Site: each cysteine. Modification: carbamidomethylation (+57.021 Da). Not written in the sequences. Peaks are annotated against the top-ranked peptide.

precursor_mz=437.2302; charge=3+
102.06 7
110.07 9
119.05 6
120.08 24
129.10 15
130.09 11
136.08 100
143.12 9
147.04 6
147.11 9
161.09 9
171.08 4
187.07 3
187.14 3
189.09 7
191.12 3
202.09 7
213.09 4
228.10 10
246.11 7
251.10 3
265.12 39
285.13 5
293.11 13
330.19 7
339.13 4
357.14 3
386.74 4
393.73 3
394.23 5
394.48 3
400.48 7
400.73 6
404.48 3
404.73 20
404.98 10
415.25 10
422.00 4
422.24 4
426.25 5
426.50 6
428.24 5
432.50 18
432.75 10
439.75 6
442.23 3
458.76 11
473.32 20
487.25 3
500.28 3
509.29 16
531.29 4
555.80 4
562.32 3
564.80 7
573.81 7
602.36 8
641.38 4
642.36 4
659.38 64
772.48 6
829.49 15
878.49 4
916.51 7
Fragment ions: Y immonium = 136.08, y6 = 659.38, a2 = 265.12, y4 = 473.32, y10(2+) = 509.29, y8 = 829.49, y1-18 = 129.10, b2 = 293.11, y9(2+) = 458.76, y1-17 = 130.09, y8(2+) = 415.25, int TSG-18 = 228.10, y1 = 147.11, int TS-28 = 161.09, y5 = 602.36, E immonium = 102.06, y9 = 916.51, int TSG = 246.11, y6(2+) = 330.19, y11(2+) = 573.81, y11-18(2+) = 564.80, int TS = 189.09, y7(2+) = 386.74, int TS-18 = 171.08, y6-18 = 641.38, y6-17 = 642.36, int GE = 187.07, y10-18(2+) = 500.28
Best match: YETSGIGEARVK (secure)
PTMs: none; Elemental formula: C56H92N16O20; Theoretical neutral mass: 1308.6674 Da; Precursor error: +1.1 ppm; Explained intensity: 65%; Backbone bonds with an ion: 9 of 11; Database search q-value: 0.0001; Protein match: Syntaxin-binding protein 1 (STXBP1, P61764); Protein positions: 266-277; Taxon: Homo sapiens; Neutral mass: 1308.669 Da; Order not shown by the fragments: A9-V11

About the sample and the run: The biological material was derived from Homo sapiens. Sample conditions: material: brain; extract: sarkosyl-insoluble fraction; method: label-free LC-MS/MS, Q Exactive Plus. Cleaved with trypsin. The peptide ions were fragmented by HCD.